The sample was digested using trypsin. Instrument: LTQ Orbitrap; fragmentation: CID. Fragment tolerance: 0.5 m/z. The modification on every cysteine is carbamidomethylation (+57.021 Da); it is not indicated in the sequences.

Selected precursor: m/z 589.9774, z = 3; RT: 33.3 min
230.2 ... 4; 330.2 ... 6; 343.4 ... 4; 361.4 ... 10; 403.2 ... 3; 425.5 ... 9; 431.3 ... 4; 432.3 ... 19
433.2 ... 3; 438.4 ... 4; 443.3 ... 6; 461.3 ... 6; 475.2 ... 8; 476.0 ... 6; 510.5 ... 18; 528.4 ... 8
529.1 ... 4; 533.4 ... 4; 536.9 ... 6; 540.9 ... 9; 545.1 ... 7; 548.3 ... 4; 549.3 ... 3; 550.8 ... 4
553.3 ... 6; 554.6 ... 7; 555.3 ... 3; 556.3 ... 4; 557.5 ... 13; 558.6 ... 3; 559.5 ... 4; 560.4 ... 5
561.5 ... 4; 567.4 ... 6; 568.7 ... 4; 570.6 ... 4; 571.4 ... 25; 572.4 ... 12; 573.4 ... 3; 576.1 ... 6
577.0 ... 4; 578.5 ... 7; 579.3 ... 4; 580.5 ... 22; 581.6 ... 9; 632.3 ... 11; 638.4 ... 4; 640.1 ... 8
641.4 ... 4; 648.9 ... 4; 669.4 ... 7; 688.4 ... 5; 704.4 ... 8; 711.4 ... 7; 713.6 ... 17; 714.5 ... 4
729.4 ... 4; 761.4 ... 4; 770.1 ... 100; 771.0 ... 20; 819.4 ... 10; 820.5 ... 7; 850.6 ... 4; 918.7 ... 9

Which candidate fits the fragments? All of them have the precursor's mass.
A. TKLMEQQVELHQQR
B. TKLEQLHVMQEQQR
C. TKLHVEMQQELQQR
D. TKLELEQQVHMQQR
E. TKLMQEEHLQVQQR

Best fit: B
b and y ions matched in the spectrum: 7 for A, 16 for B, 8 for C, 8 for D and 8 for E.

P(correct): 99%
Peak identities: 431.3 y3; 560.4 y4; 688.4 y5; 819.4 y6; 918.7 y7; 528.4 y8(2+); 648.9 y10(2+); 770.1 y12(2+); 230.2 b2; 343.4 b3; 850.6 b7; 475.2 b8(2+); 540.9 b9(2+); 361.4 b9(3+); 713.6 b6 or y11(2+); 820.5 y6 13C